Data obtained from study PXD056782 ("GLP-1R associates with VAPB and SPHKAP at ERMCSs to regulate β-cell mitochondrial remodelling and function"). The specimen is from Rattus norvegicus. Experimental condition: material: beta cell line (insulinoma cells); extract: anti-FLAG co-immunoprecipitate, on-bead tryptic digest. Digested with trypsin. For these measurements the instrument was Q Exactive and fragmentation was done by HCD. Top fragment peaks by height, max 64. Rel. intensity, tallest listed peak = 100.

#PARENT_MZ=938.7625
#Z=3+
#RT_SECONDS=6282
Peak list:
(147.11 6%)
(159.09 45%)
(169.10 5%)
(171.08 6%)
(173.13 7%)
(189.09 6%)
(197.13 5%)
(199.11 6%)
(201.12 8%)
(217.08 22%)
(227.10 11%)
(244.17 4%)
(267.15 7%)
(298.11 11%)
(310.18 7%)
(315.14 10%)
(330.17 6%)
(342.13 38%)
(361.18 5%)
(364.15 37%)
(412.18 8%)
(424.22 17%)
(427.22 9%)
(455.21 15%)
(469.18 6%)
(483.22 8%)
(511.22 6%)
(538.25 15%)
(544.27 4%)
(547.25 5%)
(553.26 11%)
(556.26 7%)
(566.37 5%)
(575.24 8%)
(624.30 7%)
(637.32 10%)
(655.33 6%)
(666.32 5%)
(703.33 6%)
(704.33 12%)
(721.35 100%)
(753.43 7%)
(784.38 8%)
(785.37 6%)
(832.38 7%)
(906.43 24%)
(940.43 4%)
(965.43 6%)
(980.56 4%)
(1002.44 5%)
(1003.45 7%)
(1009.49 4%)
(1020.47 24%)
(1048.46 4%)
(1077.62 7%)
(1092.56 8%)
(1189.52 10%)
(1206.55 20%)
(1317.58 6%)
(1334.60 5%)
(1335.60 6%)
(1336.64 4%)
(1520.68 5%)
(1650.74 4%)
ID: TDFFPEDITVEWQWNGQPAENYK 99%
Formula: C130H176N30O41 | Calculated monoisotopic mass: 2813.2609 Da | Share of listed intensity explained: 78% | Specificity: one end was not made by the enzyme | Order taken from the database: T1-D2, P5-I8, T9-E11, G16-Q17
Peaks accounted for:
147.11,y1
159.09,W immonium
169.10,PA internal
173.13,TV-CO internal
189.09,a2
199.11,PE-CO internal
201.12,TV internal
217.08,b2
227.10,PE internal
310.18,y2
315.14,WQ internal
330.17,DIT internal
342.13,PED internal
361.18,y6(2+)
364.15,b3
412.18,PAEN internal
424.22,y3
455.21,PEDI internal
483.22,a4
511.22,b4
553.26,y4
556.26,PEDIT internal
575.24,PAENY internal
624.30,y5
655.33,PEDITV internal
703.33,y6-H2O
704.33,y6-NH3
721.35,y6
832.38,y7-NH3
906.43,y8
965.43,b8
1003.45,y9-NH3
1020.47,y9
1048.46,b9-H2O
1189.52,y10-NH3
1206.55,y10
1317.58,y11-NH3
1334.60,y11
1335.60,y11 13C
1520.68,y12